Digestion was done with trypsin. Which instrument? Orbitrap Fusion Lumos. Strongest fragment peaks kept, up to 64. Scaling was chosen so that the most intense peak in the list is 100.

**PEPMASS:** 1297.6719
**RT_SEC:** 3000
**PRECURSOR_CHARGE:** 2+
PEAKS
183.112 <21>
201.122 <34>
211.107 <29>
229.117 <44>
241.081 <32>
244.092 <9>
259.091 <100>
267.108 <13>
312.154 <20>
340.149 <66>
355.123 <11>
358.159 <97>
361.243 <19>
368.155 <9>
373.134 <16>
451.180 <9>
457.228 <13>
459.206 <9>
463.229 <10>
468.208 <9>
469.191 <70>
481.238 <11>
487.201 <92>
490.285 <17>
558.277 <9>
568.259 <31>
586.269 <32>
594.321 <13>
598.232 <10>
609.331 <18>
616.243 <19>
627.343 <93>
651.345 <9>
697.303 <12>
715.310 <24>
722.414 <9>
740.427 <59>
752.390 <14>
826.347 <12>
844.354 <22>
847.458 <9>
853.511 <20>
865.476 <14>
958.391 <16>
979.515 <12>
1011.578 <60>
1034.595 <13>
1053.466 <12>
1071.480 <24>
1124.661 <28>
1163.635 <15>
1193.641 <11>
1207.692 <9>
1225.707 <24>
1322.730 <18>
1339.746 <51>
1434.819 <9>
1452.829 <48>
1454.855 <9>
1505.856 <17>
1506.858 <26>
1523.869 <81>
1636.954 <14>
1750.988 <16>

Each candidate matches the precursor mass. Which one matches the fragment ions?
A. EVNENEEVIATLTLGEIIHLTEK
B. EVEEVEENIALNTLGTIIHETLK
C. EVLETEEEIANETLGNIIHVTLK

Pick B, EVEEVEENIALNTLGTIIHETLK.

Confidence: firm, 99%
Peak annotations: {"y3": 361.243, "y4": 490.285, "y5": 627.343, "y6": 740.427, "y7": 853.511, "y9": 1011.578, "y10": 1124.661, "y11": 1225.707, "y12": 1339.746, "y13": 1452.829, "y14": 1523.869, "y15": 1636.954, "y16": 1750.988, "b2": 229.117, "b3": 358.159, "b4": 487.201, "b5": 586.269, "b6": 715.310, "b7": 844.354, "b8": 958.391, "b9": 1071.480, "y5-H2O": 609.331, "y6-H2O": 722.414, "y11-H2O": 1207.692, "y12-NH3": 1322.730, "y13-H2O": 1434.819, "y14-H2O": 1505.856, "y14-NH3": 1506.858, "b2-H2O": 211.107, "b3-H2O": 340.149, "b4-H2O": 469.191, "b5-H2O": 568.259, "b6-H2O": 697.303, "b7-H2O": 826.347, "b9-H2O": 1053.466, "a2": 201.122, "a4": 459.206, "a5": 558.277, "int(EE-H2O)": 241.081, "int(EN)": 244.092, "int(EE)": 259.091, "int(HE)": 267.108, "int(EEN-H2O)": 355.123, "int(HET)": 368.155, "int(EEN)": 373.134, "int(VEEV)": 457.228, "int(IHET)": 481.238}